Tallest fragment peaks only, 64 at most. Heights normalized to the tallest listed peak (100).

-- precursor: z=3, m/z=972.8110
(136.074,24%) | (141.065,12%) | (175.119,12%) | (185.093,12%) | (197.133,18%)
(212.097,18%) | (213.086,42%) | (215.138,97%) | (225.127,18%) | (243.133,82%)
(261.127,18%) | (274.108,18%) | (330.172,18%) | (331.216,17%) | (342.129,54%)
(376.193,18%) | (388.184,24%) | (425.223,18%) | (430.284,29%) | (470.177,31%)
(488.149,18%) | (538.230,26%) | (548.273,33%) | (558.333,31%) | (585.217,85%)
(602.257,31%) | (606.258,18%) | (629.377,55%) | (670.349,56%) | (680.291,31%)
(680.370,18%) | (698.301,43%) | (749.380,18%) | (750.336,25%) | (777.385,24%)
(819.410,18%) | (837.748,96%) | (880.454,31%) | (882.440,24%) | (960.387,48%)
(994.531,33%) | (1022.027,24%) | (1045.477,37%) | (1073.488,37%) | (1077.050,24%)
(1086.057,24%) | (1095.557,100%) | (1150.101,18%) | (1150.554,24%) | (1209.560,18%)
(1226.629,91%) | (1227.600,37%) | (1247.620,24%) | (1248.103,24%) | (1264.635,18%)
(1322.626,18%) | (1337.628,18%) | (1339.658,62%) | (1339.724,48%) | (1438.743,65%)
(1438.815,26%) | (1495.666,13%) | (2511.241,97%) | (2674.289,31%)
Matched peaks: 175.119 [y1] | 430.284 [y4] | 558.333 [y5] | 629.377 [y6] | 994.531 [y9] | 1095.557 [y10] | 1226.629 [y11] | 670.349 [y12++] | 1438.743 [y13] | 1150.101 [y20++] | 2511.241 [y22] | 837.748 [y22+++] | 2674.289 [y23] | 1337.628 [y23++] | 243.133 [b2] | 1209.560 [y11-NH3] | 1077.050 [y19-NH3++] | 1247.620 [y22-NH3++] | 225.127 [b2-H2O] | 388.184 [b3-H2O] | 215.138 [a2] | 185.093 [internal-PD-CO] | 213.086 [internal-PD] | 342.129 [internal-PDE] | 585.217 [internal-PDEQD] | 698.301 [internal-PDEQDL] | 136.074 [imm. Y]
Call: ELYPDEQDLFDIVLMTNNHAQVGVR, 99%
Mods: none
Monoisotopic mass: 2915.4124 Da
Mass error: -0.4 ppm
Cleavages seen: 12 of 24
Observed mass: 2915.411 Da
Order not shown by the fragments: E1-L2, P4-D5, E6-I12, N17-H19, V22-V24

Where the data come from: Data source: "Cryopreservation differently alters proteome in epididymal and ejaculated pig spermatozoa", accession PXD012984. The analysed material came from Sus scrofa domesticus. Recorded for this sample: material: spermatozoa. Protease: trypsin. Acquired on TripleTOF 5600.